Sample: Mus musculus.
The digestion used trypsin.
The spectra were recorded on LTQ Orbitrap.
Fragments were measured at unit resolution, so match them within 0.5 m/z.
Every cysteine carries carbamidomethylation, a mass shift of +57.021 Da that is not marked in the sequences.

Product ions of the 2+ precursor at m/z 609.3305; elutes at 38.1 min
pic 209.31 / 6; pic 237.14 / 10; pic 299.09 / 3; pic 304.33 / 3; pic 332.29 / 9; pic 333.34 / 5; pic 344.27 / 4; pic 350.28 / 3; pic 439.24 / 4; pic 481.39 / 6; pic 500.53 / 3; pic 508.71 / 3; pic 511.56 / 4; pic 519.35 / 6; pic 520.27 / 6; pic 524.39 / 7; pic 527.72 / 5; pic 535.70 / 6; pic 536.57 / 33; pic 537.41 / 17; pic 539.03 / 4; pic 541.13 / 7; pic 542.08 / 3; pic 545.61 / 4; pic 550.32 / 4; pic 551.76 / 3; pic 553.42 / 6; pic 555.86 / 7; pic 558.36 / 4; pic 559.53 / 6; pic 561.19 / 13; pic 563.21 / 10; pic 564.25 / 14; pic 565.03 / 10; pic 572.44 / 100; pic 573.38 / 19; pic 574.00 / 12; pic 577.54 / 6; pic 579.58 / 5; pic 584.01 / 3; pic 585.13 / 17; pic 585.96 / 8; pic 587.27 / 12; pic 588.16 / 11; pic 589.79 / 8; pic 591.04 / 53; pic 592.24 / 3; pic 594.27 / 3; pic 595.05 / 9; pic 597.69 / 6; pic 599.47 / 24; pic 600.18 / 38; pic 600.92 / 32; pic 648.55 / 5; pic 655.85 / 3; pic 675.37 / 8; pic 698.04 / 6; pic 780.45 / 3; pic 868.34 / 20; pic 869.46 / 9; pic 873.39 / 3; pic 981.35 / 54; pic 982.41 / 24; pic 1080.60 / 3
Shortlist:
- HVIGLQMGSNR[Label:13C(6)] (prob. 99%)
Formula: C44[13C]6H86N18O15S; Calculated mass: 1216.6442 Da; Precursor mass error: +1.8 ppm; Share of listed intensity explained: 24%; Cleavages seen: 5 of 10; Source protein: Transgelin (Tagln, P37804); Organism: Mus musculus; Order not fixed by the main ion series: G4-L5, Q6-M7, G8-R11
Fragment assignments:
  439.24 y4
  868.34 y8
  981.35 y9
  1080.60 y10
  237.14 b2
  350.28 b3
  520.27 b5
  332.29 b3-H2O
  600.18 prec-H2O 2+
  869.46 y8 13C
  982.41 y9 13C